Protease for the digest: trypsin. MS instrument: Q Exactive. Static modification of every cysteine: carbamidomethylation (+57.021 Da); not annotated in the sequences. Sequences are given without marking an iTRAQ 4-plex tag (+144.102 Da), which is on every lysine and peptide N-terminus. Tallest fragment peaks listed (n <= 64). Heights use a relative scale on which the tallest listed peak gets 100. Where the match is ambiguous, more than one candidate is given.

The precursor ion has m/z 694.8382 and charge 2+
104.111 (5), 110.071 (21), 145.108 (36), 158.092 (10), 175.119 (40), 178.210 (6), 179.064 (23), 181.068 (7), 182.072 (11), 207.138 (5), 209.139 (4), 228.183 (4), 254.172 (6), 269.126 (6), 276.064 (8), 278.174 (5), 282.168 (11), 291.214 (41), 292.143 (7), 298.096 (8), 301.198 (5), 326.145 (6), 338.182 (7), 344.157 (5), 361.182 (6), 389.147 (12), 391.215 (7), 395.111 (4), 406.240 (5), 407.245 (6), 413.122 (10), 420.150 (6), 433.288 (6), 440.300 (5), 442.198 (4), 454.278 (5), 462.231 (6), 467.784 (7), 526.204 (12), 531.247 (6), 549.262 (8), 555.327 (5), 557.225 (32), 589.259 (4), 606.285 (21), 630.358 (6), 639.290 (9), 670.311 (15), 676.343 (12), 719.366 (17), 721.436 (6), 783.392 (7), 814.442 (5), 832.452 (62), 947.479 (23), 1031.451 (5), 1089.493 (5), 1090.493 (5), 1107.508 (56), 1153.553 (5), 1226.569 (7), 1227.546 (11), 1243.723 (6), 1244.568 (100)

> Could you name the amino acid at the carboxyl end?
Arginine, i.e. R.

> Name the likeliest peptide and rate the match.
1. HCDLLGSTGER	0.99

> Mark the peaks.
110.071 -> imm. H, 145.108 -> intact tag, 158.092 -> y1-NH3, 175.119 -> y1, 254.172 -> a1, 276.064 -> CD internal, 282.168 -> b1, 344.157 -> y3-NH3, 361.182 -> y3, 389.147 -> CDL internal, 442.198 -> b2, 462.231 -> y4, 531.247 -> y5-H2O, 549.262 -> y5, 557.225 -> b3, 589.259 -> y6-NH3, 606.285 -> y6, 670.311 -> b4, 719.366 -> y7, 783.392 -> b5, 814.442 -> y8-H2O, 832.452 -> y8, 947.479 -> y9, 1089.493 -> y10-H2O, 1090.493 -> y10-H2O 13C, 1107.508 -> y10

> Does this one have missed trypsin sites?
Zero.

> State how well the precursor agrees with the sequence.
Theoretical m/z = 694.8391, thus error = -1.3 ppm.

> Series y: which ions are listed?
y1, y3, y4, y5, y6, y7, y8, y9 and y10.

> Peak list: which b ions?
b1, b2, b3, b4 and b5.